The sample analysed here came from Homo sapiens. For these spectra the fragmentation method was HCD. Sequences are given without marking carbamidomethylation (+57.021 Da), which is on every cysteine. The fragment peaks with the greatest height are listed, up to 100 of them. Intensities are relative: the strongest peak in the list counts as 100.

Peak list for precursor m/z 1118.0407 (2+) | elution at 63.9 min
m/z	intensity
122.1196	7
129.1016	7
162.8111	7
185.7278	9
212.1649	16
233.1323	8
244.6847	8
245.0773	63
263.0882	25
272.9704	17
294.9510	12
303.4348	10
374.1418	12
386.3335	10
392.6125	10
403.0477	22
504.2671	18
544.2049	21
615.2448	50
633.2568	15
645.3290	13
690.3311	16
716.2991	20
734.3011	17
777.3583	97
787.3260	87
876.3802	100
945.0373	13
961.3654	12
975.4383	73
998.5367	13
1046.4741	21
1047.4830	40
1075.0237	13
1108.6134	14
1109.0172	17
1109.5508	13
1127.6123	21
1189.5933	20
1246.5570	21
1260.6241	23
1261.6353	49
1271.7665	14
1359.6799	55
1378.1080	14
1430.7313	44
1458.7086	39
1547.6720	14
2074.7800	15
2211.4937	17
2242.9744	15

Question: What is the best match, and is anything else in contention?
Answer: [+42.0106]-AMESTATAAVAAELVSADKIED
Certainty: secure

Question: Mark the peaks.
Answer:
245.08 y2-H2O
263.09 y2
374.14 b3
504.27 y4
544.20 b5-H2O
615.24 b6-H2O
633.26 b6
690.33 y6
716.30 b7-H2O
734.30 b7
777.36 y7
787.33 b8-H2O
876.38 b9
975.44 b10
1046.47 b11
1109.02 precursor-H2O^2+
1189.59 y11
1246.56 b13
1260.62 y12
1359.68 y13
1430.73 y14
1458.71 b15

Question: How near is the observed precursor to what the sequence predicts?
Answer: By calculation the m/z is 1118.0385, which means an error of +2.0 ppm.

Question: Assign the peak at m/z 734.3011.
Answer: The signal at m/z 734.3011 corresponds to b7, namely the first 7 residues (AMESTAT), charge 1+.

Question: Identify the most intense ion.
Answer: The peak at m/z 876.3802 is the ion b9, which here means the first 9 residues (AMESTATAA), charge 1+.

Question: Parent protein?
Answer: Nuclear autoantigenic sperm protein (NASP, P49321), residues 2 to 23.